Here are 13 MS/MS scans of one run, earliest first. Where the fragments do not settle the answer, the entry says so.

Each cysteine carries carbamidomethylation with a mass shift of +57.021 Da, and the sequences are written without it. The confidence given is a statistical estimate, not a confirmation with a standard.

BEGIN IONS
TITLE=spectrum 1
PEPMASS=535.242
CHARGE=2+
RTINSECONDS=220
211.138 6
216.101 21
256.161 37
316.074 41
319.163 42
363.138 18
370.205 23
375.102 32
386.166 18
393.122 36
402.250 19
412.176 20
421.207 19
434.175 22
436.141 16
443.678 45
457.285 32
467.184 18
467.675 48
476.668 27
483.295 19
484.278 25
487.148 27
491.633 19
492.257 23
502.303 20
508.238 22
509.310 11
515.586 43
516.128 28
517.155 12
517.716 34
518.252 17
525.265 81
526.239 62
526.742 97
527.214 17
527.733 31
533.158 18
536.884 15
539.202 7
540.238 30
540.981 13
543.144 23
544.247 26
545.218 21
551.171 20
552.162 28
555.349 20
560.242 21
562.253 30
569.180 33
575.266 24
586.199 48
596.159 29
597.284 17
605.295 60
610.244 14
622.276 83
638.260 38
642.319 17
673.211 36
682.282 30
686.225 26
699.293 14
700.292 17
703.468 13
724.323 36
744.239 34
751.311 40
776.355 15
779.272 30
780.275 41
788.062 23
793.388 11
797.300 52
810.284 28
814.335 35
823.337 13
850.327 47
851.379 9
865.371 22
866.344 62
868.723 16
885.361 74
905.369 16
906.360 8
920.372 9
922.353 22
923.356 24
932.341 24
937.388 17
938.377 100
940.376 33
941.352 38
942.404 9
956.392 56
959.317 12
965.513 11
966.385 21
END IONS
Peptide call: IAADLNEDGK with an aluminium ion in place of three protons (+23.958 Da); the site is not settled, 90%
Peak annotations:
- b3, 256.161
- y3, 319.163
- y8-H2O 2+, 434.175
- b5, 508.238
- parent-H2O 2+, 526.239
- y5-NH3, 545.218
- y5, 562.253
- b6, 622.276
- b7, 751.311
- y7-NH3, 797.300
- b8, 866.344
- y8, 885.361
- b9-H2O, 905.369
- b9-NH3, 906.360
- b9, 923.356
- y9-H2O, 938.377
- y9, 956.392

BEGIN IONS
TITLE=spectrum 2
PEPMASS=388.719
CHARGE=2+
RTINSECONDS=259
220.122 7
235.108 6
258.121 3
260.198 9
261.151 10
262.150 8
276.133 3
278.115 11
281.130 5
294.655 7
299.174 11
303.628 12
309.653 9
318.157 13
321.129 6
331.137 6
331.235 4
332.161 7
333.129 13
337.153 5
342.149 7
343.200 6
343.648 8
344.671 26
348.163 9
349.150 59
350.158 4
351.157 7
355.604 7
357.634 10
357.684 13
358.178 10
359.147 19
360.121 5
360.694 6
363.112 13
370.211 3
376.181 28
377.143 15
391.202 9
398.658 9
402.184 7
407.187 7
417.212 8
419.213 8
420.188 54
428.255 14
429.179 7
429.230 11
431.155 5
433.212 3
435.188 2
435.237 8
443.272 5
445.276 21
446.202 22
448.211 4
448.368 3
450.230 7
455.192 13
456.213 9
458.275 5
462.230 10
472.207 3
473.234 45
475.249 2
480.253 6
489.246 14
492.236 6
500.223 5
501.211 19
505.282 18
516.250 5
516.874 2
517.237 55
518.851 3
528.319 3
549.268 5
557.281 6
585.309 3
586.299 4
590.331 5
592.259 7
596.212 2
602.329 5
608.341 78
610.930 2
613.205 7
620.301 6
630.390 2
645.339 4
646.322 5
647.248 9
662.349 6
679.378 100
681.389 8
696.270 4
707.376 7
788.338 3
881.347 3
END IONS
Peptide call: PAYNAIK, 98%
Molecular formula: C36H57N9O10
Peak annotations:
- y2, 260.198
- y3, 331.235
- b3, 332.161
- internal-AYN, 349.150
- internal-AYNA, 420.188
- y4-NH3, 428.255
- b4-NH3, 429.179
- y4, 445.276
- b4, 446.202
- a5, 489.246
- b5, 517.237
- y5, 608.341
- y6-NH3, 662.349
- y6, 679.378

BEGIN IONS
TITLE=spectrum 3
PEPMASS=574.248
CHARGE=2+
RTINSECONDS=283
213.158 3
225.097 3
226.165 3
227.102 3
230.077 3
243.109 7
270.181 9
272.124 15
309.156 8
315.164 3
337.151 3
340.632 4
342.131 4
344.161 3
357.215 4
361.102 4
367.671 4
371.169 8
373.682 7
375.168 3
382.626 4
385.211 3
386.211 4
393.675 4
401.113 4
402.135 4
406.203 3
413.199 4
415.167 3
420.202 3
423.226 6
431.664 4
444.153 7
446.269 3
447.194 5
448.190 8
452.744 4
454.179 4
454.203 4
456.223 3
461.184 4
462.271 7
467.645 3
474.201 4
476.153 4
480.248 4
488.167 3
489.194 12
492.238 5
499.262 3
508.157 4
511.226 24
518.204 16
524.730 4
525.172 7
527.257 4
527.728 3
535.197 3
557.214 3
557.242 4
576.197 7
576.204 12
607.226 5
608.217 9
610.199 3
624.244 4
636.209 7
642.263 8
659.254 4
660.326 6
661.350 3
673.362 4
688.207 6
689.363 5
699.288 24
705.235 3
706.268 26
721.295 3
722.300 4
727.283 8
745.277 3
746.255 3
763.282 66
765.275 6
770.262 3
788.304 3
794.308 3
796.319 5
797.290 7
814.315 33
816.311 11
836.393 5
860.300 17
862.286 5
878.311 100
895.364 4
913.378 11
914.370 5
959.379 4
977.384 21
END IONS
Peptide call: GLVDGMGM(+15.99)QSH, 98%
Molecular formula: C45H74N14O17S2
Cleavage: one end was not made by the enzyme
Peak annotations:
- y2-H2O, 225.097
- y2, 243.109
- b3, 270.181
- internal-VDG, 272.124
- a4, 357.215
- y3, 371.169
- b4, 385.211
- y4-CH4SO, 454.203
- y9 2+, 489.194
- y5-CH4SO, 511.226
- y4, 518.204
- y5-H2O, 557.214
- y6-CH4SO, 642.263
- y7-CH4SO, 699.288
- y6, 706.268
- y7-H2O, 745.277
- y7-NH3, 746.255
- y7, 763.282
- y8-CH4SO, 814.315
- y8-H2O, 860.300
- y8, 878.311
- y9-H2O, 959.379
- y9, 977.384

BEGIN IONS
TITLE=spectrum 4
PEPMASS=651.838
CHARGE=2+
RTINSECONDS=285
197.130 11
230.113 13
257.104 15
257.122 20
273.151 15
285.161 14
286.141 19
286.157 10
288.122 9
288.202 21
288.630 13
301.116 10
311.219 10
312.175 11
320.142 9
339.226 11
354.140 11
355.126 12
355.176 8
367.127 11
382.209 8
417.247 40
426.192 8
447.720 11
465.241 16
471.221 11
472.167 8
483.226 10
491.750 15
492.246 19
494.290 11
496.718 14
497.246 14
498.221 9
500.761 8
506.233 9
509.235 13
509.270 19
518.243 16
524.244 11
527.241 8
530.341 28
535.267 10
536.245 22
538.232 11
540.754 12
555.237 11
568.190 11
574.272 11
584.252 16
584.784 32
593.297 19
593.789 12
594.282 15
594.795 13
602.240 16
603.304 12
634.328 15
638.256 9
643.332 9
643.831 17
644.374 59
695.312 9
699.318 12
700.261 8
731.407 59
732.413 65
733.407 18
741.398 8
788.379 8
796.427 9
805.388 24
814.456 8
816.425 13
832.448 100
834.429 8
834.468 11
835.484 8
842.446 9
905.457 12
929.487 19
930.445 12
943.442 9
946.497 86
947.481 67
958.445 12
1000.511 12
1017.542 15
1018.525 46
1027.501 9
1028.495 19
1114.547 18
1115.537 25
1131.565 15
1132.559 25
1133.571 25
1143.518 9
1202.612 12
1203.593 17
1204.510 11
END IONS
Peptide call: VAN(+0.98)ANTSNIELR, 75%; else VANAN(+0.98)TSNIELR, 25%
The doubt is over which residue is modified.
Peak annotations (first sequence):
- b3, 286.141
- y2, 288.202
- internal-N(+0.98)AN, 301.116
- y3, 417.247
- y8-NH3 2+, 465.241
- b5, 471.221
- y9-NH3 2+, 500.761
- y9 2+, 509.270
- b6-NH3, 555.237
- y11-H2O 2+, 593.297
- y11-NH3 2+, 593.789
- parent-NH3 2+, 643.332
- y5, 644.374
- y6, 731.407
- y7, 832.448
- y8, 946.497
- y9-NH3, 1000.511
- y9, 1017.542
- y10-H2O, 1114.547
- y10-NH3, 1115.537
- y10, 1132.559
- y10 isotope, 1133.571
- y11, 1203.593

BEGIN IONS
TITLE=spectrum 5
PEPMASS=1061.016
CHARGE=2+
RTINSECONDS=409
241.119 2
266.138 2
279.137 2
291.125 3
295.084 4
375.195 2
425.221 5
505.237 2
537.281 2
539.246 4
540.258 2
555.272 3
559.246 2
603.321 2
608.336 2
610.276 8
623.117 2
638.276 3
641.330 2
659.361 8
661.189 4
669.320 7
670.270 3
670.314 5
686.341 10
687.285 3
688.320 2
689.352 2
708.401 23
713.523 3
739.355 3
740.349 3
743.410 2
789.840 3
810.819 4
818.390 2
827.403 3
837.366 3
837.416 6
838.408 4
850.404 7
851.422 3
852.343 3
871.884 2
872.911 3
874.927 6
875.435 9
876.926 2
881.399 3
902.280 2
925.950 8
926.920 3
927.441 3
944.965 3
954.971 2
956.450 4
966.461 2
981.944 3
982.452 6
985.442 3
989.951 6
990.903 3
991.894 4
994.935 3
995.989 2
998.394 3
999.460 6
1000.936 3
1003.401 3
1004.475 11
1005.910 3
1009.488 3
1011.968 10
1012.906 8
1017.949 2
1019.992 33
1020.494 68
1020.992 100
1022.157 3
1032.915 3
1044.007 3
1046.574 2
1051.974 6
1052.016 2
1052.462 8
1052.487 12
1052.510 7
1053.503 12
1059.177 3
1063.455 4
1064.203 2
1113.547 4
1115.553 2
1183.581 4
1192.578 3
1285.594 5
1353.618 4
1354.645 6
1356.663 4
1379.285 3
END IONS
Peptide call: unassigned

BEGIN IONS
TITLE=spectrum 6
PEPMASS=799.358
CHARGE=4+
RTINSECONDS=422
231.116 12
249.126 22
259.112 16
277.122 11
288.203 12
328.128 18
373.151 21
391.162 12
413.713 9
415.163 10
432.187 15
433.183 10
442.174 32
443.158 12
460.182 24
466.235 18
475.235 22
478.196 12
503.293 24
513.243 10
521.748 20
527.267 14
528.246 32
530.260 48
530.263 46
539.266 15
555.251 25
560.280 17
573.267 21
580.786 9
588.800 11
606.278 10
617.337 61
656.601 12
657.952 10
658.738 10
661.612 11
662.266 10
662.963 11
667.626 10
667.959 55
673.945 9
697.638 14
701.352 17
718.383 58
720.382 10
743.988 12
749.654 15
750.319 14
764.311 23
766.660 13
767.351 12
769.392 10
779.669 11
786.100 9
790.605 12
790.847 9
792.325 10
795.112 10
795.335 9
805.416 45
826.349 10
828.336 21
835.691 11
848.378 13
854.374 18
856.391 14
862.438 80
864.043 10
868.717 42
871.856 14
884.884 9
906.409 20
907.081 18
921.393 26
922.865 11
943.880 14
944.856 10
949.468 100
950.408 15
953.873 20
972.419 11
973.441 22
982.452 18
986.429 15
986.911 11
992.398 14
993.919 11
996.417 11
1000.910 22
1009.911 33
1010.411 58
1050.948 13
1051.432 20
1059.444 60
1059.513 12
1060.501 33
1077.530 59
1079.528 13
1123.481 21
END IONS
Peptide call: EFNSITCENEMKPDATLVQSGSTNTNIR, carrying a calcium ion in place of two protons (+37.947 Da) at an undetermined site, 90%
Peak annotations:
- a2, 249.126
- b2-H2O, 259.112
- b2, 277.122
- y2, 288.203
- b3-H2O, 373.151
- b3, 391.162
- b4-H2O, 460.182
- y9-H2O 2+, 466.235
- y9 2+, 475.235
- b4, 478.196
- y4, 503.293
- y10-H2O 2+, 530.263
- y10 2+, 539.266
- b5-H2O, 573.267
- y11 2+, 588.800
- y5, 617.337
- y6-NH3, 701.352
- y6, 718.383
- b13 2+, 790.847
- y7, 805.416
- y16 2+, 856.391
- y8, 862.438
- y23 3+, 868.717
- y24 3+, 906.409
- b16-NH3 2+, 944.856
- y9, 949.468
- y26 3+, 973.441
- b17-H2O 2+, 1000.910
- b17 2+, 1009.911
- b17 2+ isotope, 1010.411
- b18 2+, 1059.444
- y10-H2O, 1059.513
- y10-NH3, 1060.501
- y10, 1077.530
- b19 2+, 1123.481

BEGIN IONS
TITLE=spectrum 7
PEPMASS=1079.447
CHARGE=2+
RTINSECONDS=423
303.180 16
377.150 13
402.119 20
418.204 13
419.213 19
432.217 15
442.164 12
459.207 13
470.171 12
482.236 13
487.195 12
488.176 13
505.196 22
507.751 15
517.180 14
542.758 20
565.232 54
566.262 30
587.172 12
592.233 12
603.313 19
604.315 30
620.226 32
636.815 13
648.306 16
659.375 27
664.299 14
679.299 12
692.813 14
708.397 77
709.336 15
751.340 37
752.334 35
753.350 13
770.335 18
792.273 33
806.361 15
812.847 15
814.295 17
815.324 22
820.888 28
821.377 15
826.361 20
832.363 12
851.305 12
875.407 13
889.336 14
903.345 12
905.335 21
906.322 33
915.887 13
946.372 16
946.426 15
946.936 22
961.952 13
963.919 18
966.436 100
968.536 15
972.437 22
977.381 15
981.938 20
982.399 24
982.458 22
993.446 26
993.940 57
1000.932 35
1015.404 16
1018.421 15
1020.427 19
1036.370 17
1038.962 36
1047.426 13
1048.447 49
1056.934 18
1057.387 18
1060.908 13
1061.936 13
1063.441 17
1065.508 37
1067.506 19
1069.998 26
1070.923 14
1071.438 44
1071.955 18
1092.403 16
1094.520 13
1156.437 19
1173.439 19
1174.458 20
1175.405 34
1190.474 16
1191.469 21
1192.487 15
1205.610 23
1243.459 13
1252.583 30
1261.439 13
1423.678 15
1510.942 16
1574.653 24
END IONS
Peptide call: DNFQDN(+0.98)GNWVSQSVM(+15.99)DQR picked at isotope +1, 90%
Molecular formula: C88H129N27O35S
Peak annotations:
- y2, 303.180
- b3, 377.150
- y3, 418.204
- b4-H2O, 487.195
- b4-NH3, 488.176
- b4, 505.196
- y4, 565.232
- a5, 592.233
- b5, 620.226
- y5, 664.299
- y6, 751.340
- b7, 792.273
- b8, 906.322
- y8, 966.436
- y9, 1065.508
- b9, 1092.403
- b10-H2O, 1173.439
- b10-NH3, 1174.458
- b10, 1191.469
- b14-H2O, 1574.653

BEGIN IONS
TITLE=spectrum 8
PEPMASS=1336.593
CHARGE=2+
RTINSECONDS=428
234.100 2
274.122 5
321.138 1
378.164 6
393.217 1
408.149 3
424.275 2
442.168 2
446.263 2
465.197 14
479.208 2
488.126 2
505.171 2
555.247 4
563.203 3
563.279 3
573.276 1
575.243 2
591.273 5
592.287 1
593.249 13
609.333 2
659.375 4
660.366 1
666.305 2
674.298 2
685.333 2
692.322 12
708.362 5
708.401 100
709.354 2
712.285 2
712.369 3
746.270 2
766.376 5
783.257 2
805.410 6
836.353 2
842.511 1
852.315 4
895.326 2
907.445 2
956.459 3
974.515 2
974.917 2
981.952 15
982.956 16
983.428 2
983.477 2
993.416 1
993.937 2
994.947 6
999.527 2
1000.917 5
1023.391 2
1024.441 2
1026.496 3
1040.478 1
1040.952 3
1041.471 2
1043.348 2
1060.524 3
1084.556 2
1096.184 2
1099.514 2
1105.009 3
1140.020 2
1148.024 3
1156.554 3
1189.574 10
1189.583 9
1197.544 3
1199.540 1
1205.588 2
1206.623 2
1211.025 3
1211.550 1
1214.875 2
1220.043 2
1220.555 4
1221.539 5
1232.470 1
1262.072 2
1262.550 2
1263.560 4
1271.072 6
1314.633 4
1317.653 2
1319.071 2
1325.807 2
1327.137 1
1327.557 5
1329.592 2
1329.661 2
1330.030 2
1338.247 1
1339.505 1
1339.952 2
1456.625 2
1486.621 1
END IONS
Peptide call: EFNSITCENEMKPDATLVQSGSTN, 90%
Molecular formula: C109H174N30O44S2
Cleavage: one end was not made by the enzyme
Peak annotations:
- y3, 321.138
- y4, 378.164
- y5, 465.197
- internal-TCEN, 505.171
- b5-H2O, 573.276
- y6-H2O, 575.243
- b5, 591.273
- y6, 593.249
- y7-H2O, 674.298
- b6, 692.322
- y8, 805.410
- b17-H2O 2+, 981.952
- b18 2+, 1040.478
- y19 2+, 1041.471
- b20 2+, 1148.024
- y12, 1189.574
- b22-H2O 2+, 1211.025
- b22-NH3 2+, 1211.550
- b22 2+, 1220.043
- b22 2+ isotope, 1220.555
- b23-NH3 2+, 1262.072
- y23-NH3 2+, 1263.560
- y13, 1317.653

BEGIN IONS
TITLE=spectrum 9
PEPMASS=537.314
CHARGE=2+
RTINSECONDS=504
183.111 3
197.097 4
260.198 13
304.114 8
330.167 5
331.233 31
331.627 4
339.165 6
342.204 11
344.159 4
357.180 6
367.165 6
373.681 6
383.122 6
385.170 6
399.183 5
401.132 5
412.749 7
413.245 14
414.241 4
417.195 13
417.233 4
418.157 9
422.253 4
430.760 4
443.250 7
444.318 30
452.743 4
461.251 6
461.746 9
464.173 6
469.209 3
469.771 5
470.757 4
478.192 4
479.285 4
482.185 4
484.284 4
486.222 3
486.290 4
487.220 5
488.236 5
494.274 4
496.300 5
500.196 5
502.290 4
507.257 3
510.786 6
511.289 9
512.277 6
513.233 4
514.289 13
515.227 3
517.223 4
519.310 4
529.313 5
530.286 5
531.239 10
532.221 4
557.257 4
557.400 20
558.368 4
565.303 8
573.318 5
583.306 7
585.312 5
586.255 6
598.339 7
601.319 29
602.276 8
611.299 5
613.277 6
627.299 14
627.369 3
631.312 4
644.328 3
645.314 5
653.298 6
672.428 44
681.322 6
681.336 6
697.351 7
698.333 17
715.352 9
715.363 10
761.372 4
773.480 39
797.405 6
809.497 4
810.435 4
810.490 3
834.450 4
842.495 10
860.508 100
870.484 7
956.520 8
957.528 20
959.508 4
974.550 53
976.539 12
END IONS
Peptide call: VNSTDLLALK, 99%
Molecular formula: C47H84N12O16
Peak annotations:
- y2, 260.198
- internal-STD, 304.114
- internal-TDL, 330.167
- y3, 331.233
- internal-DLL, 342.204
- b4-NH3, 385.170
- internal-STDL, 417.195
- internal-NSTD, 418.157
- y8-NH3 2+, 422.253
- y8 2+, 430.760
- internal-TDLL, 443.250
- y4, 444.318
- b5-NH3, 500.196
- b5, 517.223
- y5, 557.400
- b6-NH3, 613.277
- y6, 672.428
- y7, 773.480
- b8-NH3, 797.405
- y8-H2O, 842.495
- y8, 860.508
- y9-NH3, 957.528
- y9, 974.550

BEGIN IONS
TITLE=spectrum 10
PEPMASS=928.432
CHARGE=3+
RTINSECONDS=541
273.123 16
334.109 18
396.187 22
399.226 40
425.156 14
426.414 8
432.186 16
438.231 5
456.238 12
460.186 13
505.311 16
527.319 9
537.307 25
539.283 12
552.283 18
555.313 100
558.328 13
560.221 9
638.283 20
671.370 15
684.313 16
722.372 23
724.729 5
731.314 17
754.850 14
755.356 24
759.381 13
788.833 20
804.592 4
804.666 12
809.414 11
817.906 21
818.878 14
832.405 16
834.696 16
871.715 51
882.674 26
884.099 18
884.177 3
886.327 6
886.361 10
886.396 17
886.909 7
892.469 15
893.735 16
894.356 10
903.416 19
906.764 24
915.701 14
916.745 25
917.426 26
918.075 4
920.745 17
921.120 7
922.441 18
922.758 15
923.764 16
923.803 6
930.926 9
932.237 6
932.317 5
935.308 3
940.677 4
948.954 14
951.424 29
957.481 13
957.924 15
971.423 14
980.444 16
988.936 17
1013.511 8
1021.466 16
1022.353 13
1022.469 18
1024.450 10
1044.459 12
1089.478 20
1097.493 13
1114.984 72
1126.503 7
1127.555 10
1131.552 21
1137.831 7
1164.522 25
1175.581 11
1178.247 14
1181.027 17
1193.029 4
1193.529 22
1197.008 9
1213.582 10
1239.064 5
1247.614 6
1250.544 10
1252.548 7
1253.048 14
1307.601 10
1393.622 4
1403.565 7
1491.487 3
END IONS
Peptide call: GLLDGVGMQSHIN(+0.98)ADM(+15.99)NGFSGIQNYK, 45%; else GLLDGVGMQSHINADM(+15.99)N(+0.98)GFSGIQNYK, 15%; else GLLDGVGMQ(+0.98)SHINADM(+15.99)NGFSGIQNYK, 10%; else another sequence or form, 30%
The doubt is over which residue is modified.
Peak annotations (first sequence):
- internal-ADM(+15.99), 334.109
- b4, 399.226
- b5-H2O, 438.231
- b5, 456.238
- a6, 527.319
- b6-H2O, 537.307
- y4, 552.283
- b6, 555.313
- y6, 722.372
- b15 2+, 755.356
- y7, 809.414
- parent-H2O 3+, 922.441
- parent-NH3 3+, 922.758
- y9, 1013.511
- b20-H2O 2+, 1022.469
- y20 2+, 1114.984
- y10, 1127.555
- y21 2+, 1164.522
- y22 2+, 1193.029
- y23 2+, 1250.544

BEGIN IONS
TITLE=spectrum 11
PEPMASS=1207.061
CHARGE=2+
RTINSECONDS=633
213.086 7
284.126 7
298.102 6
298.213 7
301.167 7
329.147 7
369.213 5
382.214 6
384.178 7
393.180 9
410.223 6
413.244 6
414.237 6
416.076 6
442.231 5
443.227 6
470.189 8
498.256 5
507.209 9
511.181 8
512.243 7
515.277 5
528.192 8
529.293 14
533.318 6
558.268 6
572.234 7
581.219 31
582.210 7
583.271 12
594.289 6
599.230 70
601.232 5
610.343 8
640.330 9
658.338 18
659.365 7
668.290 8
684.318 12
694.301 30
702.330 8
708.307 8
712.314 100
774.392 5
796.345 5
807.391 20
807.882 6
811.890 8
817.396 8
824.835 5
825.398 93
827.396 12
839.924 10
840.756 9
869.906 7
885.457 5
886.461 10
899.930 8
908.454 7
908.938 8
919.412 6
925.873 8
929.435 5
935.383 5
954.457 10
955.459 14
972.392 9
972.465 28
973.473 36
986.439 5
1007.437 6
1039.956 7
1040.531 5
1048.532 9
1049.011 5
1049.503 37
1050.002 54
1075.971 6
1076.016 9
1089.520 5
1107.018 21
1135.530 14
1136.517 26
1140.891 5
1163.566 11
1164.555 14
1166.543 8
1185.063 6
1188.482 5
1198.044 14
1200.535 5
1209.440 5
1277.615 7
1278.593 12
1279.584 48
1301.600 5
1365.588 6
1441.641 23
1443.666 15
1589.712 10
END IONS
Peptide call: EADPDALLFYN(+0.98)DYNIEDLGPK, 85%; else EADPDALLFYNDYN(+0.98)IEDLGPK, 5%
The doubt is over which residue is modified.
Molecular formula: C109H157N23O39
Peak annotations (first sequence):
- internal-DP, 213.086
- internal-ADP, 284.126
- b3-H2O, 298.102
- internal-ALL, 298.213
- b5, 528.192
- y5, 529.293
- b6-H2O, 581.219
- b6, 599.230
- y6-H2O, 640.330
- y6, 658.338
- a7, 684.318
- b7-H2O, 694.301
- b7, 712.314
- b8-H2O, 807.391
- b8, 825.398
- y8, 885.457
- b9-H2O, 954.457
- b9, 972.465
- y9, 1048.532
- y18 2+, 1049.503
- y18 2+ isotope, 1050.002
- y19 2+, 1107.018
- b10, 1135.530
- y10, 1163.566
- parent-H2O 2+, 1198.044
- y11, 1278.593
- b12, 1365.588
- y12, 1441.641

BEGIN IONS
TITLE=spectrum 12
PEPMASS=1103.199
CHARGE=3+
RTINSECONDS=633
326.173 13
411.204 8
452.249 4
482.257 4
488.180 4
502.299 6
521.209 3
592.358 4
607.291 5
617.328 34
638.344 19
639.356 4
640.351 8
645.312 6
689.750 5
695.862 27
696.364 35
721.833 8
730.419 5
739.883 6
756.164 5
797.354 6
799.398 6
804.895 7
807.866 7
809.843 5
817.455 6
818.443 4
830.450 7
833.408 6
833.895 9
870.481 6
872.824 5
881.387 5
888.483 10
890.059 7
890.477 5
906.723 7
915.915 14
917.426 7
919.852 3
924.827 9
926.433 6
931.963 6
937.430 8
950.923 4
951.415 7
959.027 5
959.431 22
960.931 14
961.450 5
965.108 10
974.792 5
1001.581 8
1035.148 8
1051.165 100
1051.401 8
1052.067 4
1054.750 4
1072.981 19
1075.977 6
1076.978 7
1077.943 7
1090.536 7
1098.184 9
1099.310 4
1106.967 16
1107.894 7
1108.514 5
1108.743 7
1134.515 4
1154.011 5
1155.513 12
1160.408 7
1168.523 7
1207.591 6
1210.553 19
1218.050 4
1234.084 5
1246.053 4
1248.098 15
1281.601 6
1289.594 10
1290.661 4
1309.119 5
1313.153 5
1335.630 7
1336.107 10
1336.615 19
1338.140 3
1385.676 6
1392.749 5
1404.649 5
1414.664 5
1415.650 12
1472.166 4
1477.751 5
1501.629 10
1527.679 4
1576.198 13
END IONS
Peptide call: GVPIDGVGFQCHFIN(+0.98)GMSPEYLASIDQNIK, 85%; else another sequence or form, 15%
Molecular formula: C147H223N37O46S2
Peak annotations:
- internal-PID, 326.173
- b5, 482.257
- y4, 502.299
- y5, 617.328
- b7, 638.344
- y12 2+, 695.862
- y12 2+ isotope, 696.364
- y6, 730.419
- y14 2+, 804.895
- y7, 817.455
- y15 2+, 833.408
- y8-H2O, 870.481
- y8, 888.483
- b17 2+, 915.915
- b18-NH3 2+, 950.923
- b18 2+, 959.431
- y9, 1001.581
- y28 3+, 1051.165
- b21 2+, 1154.011
- b22 2+, 1210.553
- b23 2+, 1246.053
- b24 2+, 1289.594
- y23 2+, 1335.630
- y25-H2O 2+, 1404.649
- b13, 1414.664
- y13, 1477.751

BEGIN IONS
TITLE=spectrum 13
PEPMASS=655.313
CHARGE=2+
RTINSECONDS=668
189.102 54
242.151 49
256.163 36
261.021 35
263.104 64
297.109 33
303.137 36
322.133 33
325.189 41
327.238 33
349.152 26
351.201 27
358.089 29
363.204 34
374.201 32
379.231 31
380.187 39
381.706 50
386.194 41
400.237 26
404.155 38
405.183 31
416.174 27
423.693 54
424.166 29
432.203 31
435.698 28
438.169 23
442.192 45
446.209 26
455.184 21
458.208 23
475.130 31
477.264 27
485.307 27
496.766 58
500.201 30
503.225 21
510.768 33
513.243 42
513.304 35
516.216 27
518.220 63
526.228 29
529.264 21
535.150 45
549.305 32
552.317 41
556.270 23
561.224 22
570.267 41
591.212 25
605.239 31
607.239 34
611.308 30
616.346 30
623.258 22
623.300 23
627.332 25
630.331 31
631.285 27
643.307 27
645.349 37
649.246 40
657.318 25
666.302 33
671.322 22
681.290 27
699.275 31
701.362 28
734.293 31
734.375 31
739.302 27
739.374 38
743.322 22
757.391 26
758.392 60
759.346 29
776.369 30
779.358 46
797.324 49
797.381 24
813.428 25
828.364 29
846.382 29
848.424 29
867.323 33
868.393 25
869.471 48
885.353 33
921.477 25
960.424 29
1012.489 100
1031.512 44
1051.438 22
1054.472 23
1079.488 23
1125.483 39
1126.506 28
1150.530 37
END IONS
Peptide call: AIAGLSMGGGQSFN, 55%; else another sequence or form, 45%
Peak annotations:
- b3, 256.163
- y2-NH3, 263.104
- y3-H2O, 349.152
- a6, 485.307
- b6, 513.304
- y7-NH3, 649.246
- b8, 701.362
- b9, 758.392
- y8, 797.324
- y9-NH3, 867.323
- b12-H2O, 1012.489
- y11, 1054.472
- y12, 1125.483

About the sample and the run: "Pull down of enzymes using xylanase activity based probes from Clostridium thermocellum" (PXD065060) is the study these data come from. The sample was prepared from Acetivibrio thermocellus DSM 2360. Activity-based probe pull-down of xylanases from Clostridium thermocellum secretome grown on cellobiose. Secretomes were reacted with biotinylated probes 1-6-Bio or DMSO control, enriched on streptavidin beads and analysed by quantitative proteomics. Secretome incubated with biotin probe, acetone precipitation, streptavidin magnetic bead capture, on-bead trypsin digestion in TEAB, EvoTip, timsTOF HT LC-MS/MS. Sample details: strain: DSM 2360; material: secretome; medium: MTC medium with cellobiose. Peptides were produced with trypsin as the protease. Note that the instrument was timsTOF HT.